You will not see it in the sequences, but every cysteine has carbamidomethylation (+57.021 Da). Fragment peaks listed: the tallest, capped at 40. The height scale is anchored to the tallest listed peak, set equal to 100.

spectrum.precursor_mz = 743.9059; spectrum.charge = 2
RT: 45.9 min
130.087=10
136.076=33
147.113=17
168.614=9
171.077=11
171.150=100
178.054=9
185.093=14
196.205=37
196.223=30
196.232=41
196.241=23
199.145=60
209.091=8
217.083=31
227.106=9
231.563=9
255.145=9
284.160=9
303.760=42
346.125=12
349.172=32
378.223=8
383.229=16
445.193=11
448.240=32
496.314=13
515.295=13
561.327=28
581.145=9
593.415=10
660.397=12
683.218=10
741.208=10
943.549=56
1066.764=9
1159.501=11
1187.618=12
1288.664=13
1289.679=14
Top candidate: VVTDEPSVVLVSDK (firm)
Elemental formula: C65H111N15O24
Monoisotopic mass: 1485.7926 Da
Taxon: Equus caballus
Precursor neutral mass: 1485.797 Da
Peaks accounted for:
130.087=10 = y1-NH3
136.076=33 = n/a
147.113=17 = y1
168.614=9 = n/a
171.077=11 = n/a
171.150=100 = a2
178.054=9 = n/a
185.093=14 = internal-PS
196.205=37 = n/a
196.223=30 = n/a
196.232=41 = n/a
196.241=23 = n/a
199.145=60 = b2
209.091=8 = n/a
217.083=31 = internal-TD
227.106=9 = n/a
231.563=9 = n/a
255.145=9 = n/a
284.160=9 = internal-PSV
303.760=42 = n/a
346.125=12 = internal-TDE
349.172=32 = y3
378.223=8 = n/a
383.229=16 = internal-PSVV
445.193=11 = internal-VTDE
448.240=32 = y4
496.314=13 = internal-PSVVL
515.295=13 = n/a
561.327=28 = y5
581.145=9 = n/a
593.415=10 = n/a
660.397=12 = y6
683.218=10 = n/a
741.208=10 = n/a
943.549=56 = y9
1066.764=9 = n/a
1159.501=11 = n/a
1187.618=12 = y11
1288.664=13 = y12
1289.679=14 = n/a

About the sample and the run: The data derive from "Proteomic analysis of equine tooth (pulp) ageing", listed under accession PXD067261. The origin of the sample is Equus caballus. Recorded for this sample: material: dental pulp of cheek tooth; extract: guanidine hydrochloride extract. Digestion was done with trypsin. Recorded on Q Exactive HF.